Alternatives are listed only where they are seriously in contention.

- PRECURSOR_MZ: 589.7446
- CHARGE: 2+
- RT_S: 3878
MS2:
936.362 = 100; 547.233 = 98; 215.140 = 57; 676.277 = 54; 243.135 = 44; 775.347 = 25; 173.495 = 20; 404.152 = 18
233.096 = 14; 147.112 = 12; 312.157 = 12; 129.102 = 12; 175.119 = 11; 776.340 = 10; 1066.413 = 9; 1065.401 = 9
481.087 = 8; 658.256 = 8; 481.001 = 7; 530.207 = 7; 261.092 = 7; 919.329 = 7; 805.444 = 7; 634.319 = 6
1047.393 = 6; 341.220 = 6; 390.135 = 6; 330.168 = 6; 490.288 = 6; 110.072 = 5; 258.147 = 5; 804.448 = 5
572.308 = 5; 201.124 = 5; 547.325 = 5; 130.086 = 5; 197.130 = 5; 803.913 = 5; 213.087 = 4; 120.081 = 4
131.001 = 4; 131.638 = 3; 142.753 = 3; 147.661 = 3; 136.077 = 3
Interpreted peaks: 175.119 is y1; 215.140 is a2; 233.096 is int. C[+58.0055]V-CO; 243.135 is b2; 261.092 is int. C[+58.0055]V; 390.135 is int. EC[+58.0055]V; 404.152 is b3; 530.207 is y4-NH3; 547.233 is y4; 676.277 is y5; 775.347 is y6; 919.329 is y7-NH3; 936.362 is y7; 1047.393 is y8-H2O; 1065.401 is y8; 1066.413 is y8 M+1
Leading candidate: LEC[+58.0055]VEPNC[+58.0055]R
ID confidence: 0.99
Elemental formula: C46H75N13O19S2; Theoretical neutral mass: 1177.4744 Da; Error: +0.2 ppm; Bond coverage: 6 of 8; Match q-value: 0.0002; Measured neutral mass: 1177.475 Da; Order not shown by the fragments: P6-C8

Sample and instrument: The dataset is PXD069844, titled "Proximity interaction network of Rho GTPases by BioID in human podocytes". Source organism: Homo sapiens. Experimental condition: material: immortalized podocytes, streptavidin pulldown; treatment: BioID bait Rac1; genotype: wild type. enzyme=trypsin. Which instrument? Orbitrap Fusion.